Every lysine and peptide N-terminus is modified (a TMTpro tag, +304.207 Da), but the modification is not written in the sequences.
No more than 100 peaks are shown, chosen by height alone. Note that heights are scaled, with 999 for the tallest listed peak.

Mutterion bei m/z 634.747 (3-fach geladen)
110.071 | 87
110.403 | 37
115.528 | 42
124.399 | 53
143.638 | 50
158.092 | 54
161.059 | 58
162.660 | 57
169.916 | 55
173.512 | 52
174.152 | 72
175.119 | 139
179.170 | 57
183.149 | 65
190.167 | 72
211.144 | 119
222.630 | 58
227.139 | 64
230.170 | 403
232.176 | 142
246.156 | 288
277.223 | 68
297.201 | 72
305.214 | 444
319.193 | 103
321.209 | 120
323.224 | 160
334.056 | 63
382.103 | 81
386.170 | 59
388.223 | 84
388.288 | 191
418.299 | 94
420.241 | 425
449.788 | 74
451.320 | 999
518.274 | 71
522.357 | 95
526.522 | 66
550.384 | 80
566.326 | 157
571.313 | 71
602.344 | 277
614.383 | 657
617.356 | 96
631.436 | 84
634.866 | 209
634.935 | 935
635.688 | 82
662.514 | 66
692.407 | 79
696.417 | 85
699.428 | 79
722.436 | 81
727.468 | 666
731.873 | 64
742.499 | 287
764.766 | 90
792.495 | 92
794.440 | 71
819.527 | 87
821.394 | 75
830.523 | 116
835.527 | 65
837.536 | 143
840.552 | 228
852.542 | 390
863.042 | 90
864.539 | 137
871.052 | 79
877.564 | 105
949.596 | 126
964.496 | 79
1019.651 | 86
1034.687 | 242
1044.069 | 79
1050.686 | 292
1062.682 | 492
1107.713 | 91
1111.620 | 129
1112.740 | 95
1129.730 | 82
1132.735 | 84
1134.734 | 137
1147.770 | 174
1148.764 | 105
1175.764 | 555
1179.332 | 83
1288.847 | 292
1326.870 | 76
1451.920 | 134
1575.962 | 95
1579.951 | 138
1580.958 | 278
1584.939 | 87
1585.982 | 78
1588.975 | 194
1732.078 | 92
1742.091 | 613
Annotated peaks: [(451.320, "y1"), (614.383, "y2"), (727.468, "y3"), (840.552, "y4"), (1050.686, "y6"), (420.241, "b1"), (852.542, "b2"), (949.596, "b3"), (1062.682, "b4"), (1175.764, "b5"), (1288.847, "b6"), (1451.920, "b7"), (1034.687, "a4"), (1147.770, "a5"), (305.214, "intact tag"), (1148.764, "a5 isotope")]
Interpretation: DKPLIIYK (firm, 99%)
Mods: only the fixed ones | Molecular formula: C72[13C]21H155N13[15N]6O21 | Bond coverage: 7 of 7 | Source protein: Scinderin (Scin, Q60604) | Neutral mass: 1901.219 Da

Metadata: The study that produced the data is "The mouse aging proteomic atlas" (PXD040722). Organism(s): Mus musculus. The sample was digested using trypsin. Acquisition instrument: Orbitrap Fusion Lumos.